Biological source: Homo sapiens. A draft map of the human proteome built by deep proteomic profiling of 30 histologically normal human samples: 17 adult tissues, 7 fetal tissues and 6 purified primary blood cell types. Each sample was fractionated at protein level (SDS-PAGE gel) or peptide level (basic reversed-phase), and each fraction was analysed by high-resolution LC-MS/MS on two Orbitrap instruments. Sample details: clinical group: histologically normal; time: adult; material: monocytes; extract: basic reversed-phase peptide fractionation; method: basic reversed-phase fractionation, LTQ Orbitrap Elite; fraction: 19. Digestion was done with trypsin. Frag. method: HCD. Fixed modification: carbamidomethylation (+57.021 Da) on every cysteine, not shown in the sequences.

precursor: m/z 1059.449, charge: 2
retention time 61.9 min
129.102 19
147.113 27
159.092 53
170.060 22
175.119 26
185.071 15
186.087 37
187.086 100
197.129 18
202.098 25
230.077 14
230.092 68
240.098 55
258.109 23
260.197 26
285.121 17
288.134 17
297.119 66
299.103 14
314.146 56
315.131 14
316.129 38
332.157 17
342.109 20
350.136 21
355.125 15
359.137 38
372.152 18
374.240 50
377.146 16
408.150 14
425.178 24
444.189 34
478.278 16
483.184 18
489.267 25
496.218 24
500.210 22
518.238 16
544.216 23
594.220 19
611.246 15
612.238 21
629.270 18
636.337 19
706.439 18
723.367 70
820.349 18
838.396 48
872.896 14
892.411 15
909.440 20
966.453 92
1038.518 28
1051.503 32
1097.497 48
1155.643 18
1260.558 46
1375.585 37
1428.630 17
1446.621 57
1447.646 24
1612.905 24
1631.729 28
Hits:
* [+43.0058]-WEQGQADYMGADSFDNIK (confident, 99%)
PTMs: carbamylation on the N-terminus
Chemical formula: C91H128N24O33S
Backbone bonds with an ion: 16 of 17
From protein: Glycogenin-1 (GYG1, P46976)
Precursor neutral mass: 2116.883 Da
Order not shown by the fragments: Q3-G4
Peak identities: 129.102 is y1-H2O, 147.113 is y1, 159.092 is imm(W), 186.087 is int(QG), 202.098 is a1, 230.077 is int(DN), 230.092 is b1, 240.098 is int(EQ-H2O), 258.109 is int(EQ), 260.197 is y2, 297.119 is int(EQG-H2O), 314.146 is int(QGQ), 315.131 is int(EQG), 350.136 is int(ADY), 359.137 is b2, 372.152 is int(GQAD), 374.240 is y3, 377.146 is int(FDN), 489.267 is y4, 544.216 is b4, 636.337 is y5, 723.367 is y6, 838.396 is y7, 892.411 is y8-NH3, 909.440 is y8, 966.453 is y9, 1097.497 is y10, 1260.558 is y11, 1375.585 is y12, 1446.621 is y13